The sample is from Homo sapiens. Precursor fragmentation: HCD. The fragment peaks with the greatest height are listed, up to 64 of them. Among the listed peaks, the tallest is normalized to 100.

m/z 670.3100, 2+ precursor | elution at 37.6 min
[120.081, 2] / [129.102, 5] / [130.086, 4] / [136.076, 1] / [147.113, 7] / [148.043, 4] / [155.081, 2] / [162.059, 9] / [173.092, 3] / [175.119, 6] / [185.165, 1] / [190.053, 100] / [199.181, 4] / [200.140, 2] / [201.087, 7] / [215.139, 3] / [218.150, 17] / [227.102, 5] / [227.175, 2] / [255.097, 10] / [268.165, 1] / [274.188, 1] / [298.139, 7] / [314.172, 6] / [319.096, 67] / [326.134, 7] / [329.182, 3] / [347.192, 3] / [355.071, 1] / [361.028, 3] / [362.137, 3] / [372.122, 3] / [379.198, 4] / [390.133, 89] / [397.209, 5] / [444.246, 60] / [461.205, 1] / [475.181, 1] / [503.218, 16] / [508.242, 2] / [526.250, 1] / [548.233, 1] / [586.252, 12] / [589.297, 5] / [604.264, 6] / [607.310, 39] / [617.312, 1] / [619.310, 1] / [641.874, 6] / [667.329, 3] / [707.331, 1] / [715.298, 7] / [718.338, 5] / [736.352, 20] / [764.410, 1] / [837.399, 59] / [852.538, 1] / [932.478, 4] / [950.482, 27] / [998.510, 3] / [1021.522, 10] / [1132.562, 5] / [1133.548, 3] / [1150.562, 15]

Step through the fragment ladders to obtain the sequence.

Precursor: m/z 670.3100; charge: 2+; neutral mass: 1338.605 Da.

y series, C-terminal end first, starting from the mass of water plus a proton (19.018):
y1 147.113: +128.095 = K
y2 218.150: +71.037 = A
y3 347.192: +129.042 = E
y4 444.246: +97.054 = P
y5 607.310: +163.064 = Y
y6 736.352: +129.042 = E
y7 837.399: +101.047 = T
y8 950.482: +113.083 = L/I
y9 1021.522: +71.040 = A
y10 1150.562: +129.040 = E
From the last y ion to the whole peptide (MH+): 189.05 = M(+15.99) with the terminal +42.01

b series, read from the N-terminus, starting from a proton (1.007):
b1 190.053: +189.046 = M(+15.99) with the terminal +42.01
b2 319.096: +129.043 = E
b3 390.133: +71.037 = A
b4 503.218: +113.085 = L/I
b5 604.264: +101.046 = T

The spectrum is assigned to (ac)-M(ox)EALTEYPEAK, calculated mass 1338.601 Da. The steps do not tell L from I, so the letters chosen there are not shown by the ladders.

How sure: 99%
Fragment annotation:
  147.113 y1
  218.150 y2
  347.192 y3
  444.246 y4
  607.310 y5
  736.352 y6
  837.399 y7
  950.482 y8
  1021.522 y9
  1150.562 y10
  190.053 b1
  319.096 b2
  390.133 b3
  503.218 b4
  604.264 b5
  129.102 y1-18
  130.086 y1-17
  200.140 y2-18
  329.182 y3-18
  589.297 y5-18
  718.338 y6-18
  932.478 y8-18
  1132.562 y10-18
  255.097 b2-64
  326.134 b3-64
  372.122 b3-18
  586.252 b5-18
  715.298 b6-18
  162.059 a1
  362.137 a3
  173.092 int EA-28
  201.087 int EA
  215.139 int LT
  227.102 int PE
  298.139 int PEA
  314.172 int EAL
  461.205 int YPEA
  136.076 Y immonium